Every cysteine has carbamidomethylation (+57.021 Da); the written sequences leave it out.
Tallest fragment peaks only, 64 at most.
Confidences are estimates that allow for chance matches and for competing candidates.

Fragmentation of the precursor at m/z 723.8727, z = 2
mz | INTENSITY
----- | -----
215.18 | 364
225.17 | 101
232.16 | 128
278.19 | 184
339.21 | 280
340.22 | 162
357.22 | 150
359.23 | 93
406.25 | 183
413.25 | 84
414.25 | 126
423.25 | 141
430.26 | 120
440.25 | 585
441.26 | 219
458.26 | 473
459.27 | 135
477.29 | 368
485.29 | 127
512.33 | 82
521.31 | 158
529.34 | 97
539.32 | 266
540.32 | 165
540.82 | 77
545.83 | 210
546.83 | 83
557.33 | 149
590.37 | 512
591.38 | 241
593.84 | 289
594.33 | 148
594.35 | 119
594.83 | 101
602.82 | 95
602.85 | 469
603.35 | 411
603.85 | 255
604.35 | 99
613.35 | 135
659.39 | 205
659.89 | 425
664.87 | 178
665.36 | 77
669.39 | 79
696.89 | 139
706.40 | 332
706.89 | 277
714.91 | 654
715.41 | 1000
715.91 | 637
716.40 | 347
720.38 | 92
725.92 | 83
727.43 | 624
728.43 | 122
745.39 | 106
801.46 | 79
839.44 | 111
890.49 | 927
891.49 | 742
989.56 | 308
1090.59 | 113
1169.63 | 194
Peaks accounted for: 215.18 -> a2 | 225.17 -> b2-H2O | 278.19 -> y2 | 339.21 -> b3-H2O | 357.22 -> b3 | 406.25 -> y3 | 430.26 -> a4 | 440.25 -> b4-H2O | 458.26 -> b4 | 477.29 -> y4 | 521.31 -> b9 2+ | 529.34 -> a5 | 539.32 -> b5-H2O | 545.83 -> y9 2+ | 557.33 -> b5 | 590.37 -> y5 | 591.38 -> y5 M+1 | 602.85 -> y10 2+ | 659.39 -> y11 2+ | 714.91 -> precursor-H2O 2+ | 720.38 -> b6 | 727.43 -> y6 | 728.43 -> y6 M+1 | 839.44 -> b7-H2O | 890.49 -> y7 | 989.56 -> y8 | 1090.59 -> y9 | 1169.63 -> b10
Proposed peptide: EINTVYHLAQMK
Estimated confidence: firm, 99%
Calculated monoisotopic mass: 1445.7337 Da; Share of listed intensity explained: 52%; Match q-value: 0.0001; Source protein: Nuclear membrane organization protein APQ12 (APQ12, P40532); Protein positions: 121-132; Organism: Saccharomyces cerevisiae; Precursor neutral mass: 1445.731 Da; Residues whose order the peaks leave open: M11-K12

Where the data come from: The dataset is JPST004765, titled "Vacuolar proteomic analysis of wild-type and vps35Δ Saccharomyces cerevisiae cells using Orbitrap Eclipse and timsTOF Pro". The sample comes from Saccharomyces cerevisiae. The proteins underwent trypsin digestion. Fragments were measured at unit resolution, so match them within 0.5 m/z.